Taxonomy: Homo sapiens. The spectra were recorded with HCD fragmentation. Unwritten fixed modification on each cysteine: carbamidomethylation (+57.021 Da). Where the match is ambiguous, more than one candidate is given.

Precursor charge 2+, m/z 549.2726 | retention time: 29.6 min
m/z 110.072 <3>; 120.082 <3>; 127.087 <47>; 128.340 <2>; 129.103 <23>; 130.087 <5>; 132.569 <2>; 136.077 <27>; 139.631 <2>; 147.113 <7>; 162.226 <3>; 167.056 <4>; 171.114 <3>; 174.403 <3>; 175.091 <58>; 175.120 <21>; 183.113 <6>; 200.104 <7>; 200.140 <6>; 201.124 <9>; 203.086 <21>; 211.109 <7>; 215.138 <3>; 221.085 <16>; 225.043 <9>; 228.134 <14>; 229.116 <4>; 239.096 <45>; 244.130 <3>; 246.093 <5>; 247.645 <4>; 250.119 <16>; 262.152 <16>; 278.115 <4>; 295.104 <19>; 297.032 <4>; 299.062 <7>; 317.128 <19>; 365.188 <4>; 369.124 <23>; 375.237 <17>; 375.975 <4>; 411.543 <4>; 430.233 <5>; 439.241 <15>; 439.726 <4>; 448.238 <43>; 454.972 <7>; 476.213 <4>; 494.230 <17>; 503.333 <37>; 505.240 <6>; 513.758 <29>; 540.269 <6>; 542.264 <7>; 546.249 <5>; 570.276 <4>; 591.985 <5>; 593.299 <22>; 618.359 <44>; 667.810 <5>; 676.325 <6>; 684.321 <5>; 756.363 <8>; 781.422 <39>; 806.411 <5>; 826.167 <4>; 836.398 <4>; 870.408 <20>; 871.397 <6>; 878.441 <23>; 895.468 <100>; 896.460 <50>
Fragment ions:
136.077	immonium Y
175.091	a_2
175.120	y_1
183.113	int(LS-H2O)
201.124	int(LS)
203.086	b_2
244.130	int(DK)
246.093	int(MN)
250.119	int(NY-CO)
262.152	y_2
278.115	int(NY)
317.128	b_3
375.237	y_3
439.726	y_7-NH3²⁺
448.238	y_7²⁺
503.333	y_4
505.240	y_8-NH3²⁺
513.758	y_8²⁺
540.269	precursor-H2O²⁺
618.359	y_5
781.422	y_6
836.398	b_7
878.441	y_7-NH3
895.468	y_7
Sequences that fit:
* AMNYDKLSR	0.99
Mass error: -2.6 ppm; Cleavages seen: 8 of 8